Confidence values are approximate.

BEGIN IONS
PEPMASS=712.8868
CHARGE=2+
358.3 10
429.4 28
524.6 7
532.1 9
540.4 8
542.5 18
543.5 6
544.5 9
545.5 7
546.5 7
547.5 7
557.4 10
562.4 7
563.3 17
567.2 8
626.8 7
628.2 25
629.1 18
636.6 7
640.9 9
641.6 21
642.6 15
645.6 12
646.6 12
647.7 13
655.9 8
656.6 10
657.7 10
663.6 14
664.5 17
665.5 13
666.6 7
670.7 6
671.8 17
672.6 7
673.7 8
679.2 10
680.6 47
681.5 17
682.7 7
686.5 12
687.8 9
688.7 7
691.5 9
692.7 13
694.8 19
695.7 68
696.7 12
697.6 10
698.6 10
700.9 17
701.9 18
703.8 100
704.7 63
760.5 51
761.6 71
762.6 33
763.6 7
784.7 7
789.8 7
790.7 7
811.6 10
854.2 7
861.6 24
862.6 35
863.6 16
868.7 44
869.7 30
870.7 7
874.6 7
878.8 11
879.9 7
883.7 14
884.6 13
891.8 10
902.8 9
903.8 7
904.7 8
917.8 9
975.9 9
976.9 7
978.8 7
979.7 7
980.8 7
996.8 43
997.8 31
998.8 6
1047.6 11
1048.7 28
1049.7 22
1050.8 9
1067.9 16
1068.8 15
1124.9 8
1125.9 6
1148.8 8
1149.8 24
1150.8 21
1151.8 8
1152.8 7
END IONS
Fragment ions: 358.3 y4, 542.5 y6, 641.6 y7, 811.6 y9, 868.7 y10, 996.8 y11, 557.4 b5, 784.7 b8, 883.7 b9, 524.6 y6-H2O, 540.4 b5-NH3, 429.4 b4 or y5, 703.8 p-H2O 2+, 543.5 y6 iso1, 869.7 y10 iso1, 997.8 y11 iso1
What it could be:
#1 GGWQQGGIVIAGPGK (confidence 0.99)
Formula: C64H101N19O18; Calculated mass: 1423.7572 Da; Error: +1.3 ppm; Intensity explained: 24%; Bond coverage: 6 of 14; Order taken from the database: G1-Q4, G7-I8, I10-A11, G12-K15

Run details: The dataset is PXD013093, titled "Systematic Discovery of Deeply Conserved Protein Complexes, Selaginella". The biological material was derived from Selaginella moellendorffii. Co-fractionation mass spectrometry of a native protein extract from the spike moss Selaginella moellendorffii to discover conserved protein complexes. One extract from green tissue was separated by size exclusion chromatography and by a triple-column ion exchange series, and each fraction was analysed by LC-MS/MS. Sample conditions: run type: fraction series; material: green tissue; extract: native protein extract, size exclusion chromatography; fraction: SEC fraction 20. Digestion: trypsin. Which instrument? Orbitrap Fusion Lumos. Expect fragment mass errors of up to 0.5 m/z.